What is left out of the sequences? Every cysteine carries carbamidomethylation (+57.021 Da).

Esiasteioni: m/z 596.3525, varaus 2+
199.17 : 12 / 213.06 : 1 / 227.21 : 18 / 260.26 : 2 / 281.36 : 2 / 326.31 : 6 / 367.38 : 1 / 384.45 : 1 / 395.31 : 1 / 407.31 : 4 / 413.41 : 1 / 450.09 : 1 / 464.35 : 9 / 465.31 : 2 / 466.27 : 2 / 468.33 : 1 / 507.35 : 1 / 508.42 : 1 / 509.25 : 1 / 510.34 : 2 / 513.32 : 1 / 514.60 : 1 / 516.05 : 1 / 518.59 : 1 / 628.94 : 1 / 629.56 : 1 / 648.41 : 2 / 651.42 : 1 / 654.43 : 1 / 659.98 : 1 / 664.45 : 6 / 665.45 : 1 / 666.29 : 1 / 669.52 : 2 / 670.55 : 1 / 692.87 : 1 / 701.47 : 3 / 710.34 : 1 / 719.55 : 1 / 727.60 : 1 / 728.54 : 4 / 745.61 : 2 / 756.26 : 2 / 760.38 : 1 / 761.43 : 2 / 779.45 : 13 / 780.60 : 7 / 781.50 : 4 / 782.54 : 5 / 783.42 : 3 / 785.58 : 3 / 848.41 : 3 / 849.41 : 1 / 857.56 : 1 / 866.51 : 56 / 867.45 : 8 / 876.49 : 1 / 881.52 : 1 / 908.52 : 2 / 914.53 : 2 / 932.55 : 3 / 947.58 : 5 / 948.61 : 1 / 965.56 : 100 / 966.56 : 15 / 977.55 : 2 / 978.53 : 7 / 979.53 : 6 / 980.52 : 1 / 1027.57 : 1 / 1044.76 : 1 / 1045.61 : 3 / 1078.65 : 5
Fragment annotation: y3 (407.31); y4 (464.35); y6 (664.45); y7 (779.45); y8 (866.51); y9 (965.56); y10 (1078.65); b2 (227.21); b3 (326.31); b7 (728.54); b8 (785.58); b9 (932.55); b10 (1045.61); y7-H2O (761.43); y8-H2O (848.41); y9-H2O (947.58); b5-H2O (510.34); a2 (199.17); y4 M+1 (465.31); y6 M+1 (665.45); y7 M+1 (780.60); y8-H2O M+1 (849.41); y8 M+1 (867.45); y9-H2O M+1 (948.61); y9 M+1 (966.56)
Rank 1: ILVSDTVGFIK (0.99)
Formula: C56H94N12O16; Theoretical neutral mass: 1190.6911 Da; Intensity explained: 78%; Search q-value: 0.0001; Observed mass: 1190.690 Da

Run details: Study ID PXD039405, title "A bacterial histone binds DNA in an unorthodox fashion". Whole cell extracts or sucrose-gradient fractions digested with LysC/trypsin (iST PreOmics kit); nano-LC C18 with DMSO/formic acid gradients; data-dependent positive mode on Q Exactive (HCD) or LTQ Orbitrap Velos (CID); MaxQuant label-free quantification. Sample details: organism: Bdellovibrio bacteriovorus; material: cells; extract: sucrose gradient top fraction (soluble cytosolic proteins); method: LTQ Orbitrap Velos, CID, 120 min stepped gradient. The protease here was trypsin. Precursors were fragmented using CID. Fragments were measured at unit resolution, so match them within 0.5 m/z.